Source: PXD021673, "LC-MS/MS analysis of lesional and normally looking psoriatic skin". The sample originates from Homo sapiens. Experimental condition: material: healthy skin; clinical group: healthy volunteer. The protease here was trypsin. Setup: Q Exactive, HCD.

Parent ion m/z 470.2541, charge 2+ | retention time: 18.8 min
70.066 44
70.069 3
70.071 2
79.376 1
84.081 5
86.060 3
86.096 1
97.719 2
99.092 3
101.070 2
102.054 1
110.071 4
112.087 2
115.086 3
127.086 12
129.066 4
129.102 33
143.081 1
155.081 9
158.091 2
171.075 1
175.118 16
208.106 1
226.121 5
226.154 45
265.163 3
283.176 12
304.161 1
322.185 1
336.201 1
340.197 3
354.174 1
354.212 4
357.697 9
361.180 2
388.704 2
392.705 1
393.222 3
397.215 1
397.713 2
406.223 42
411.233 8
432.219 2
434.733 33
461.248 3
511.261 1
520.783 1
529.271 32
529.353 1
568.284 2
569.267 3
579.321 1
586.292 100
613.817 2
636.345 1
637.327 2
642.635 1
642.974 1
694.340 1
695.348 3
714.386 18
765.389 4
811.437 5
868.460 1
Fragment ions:
y1 +R	175.118
y2 +E	304.161
y3 +G	361.180
y4 +A	432.219
y5 +P	529.271
y6 +G	586.292
y7 +K	714.386
y7(2+)	357.697
y8 +P	811.437
y8(2+)	406.223
y9 +G	868.460
y9(2+)	434.733
b2 +AG	129.066
b3 +P	226.121
b4 +K	354.212
b5 +G	411.233
b7 +PA	579.321
b8 +G	636.345
b9 +E	765.389
y1-NH3	158.091
y5-H2O	511.261
y6-H2O	568.284
y6-NH3	569.267
y8-H2O(2+)	397.215
y8-NH3(2+)	397.713
b3-H2O	208.106
b4-H2O	336.201
b5-H2O	393.222
a2	101.070
precursor-H2O(2+)	461.248
int. GP-CO	127.086
int. GP	155.081
int. PK	226.154
int. GPK	283.176
int. GPKG	340.197
Imm-P	70.066
Imm-K-NH3	84.081
Imm-E	102.054
Imm-R-NH3	112.087
Potential peptides:
1. AGPKGPAGER (prob. 0.99)
Molecular formula: C39H66N14O13
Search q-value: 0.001
Protein's organism: Homo sapiens
Measured neutral mass: 938.494 Da
Order not fixed by the main ion series: none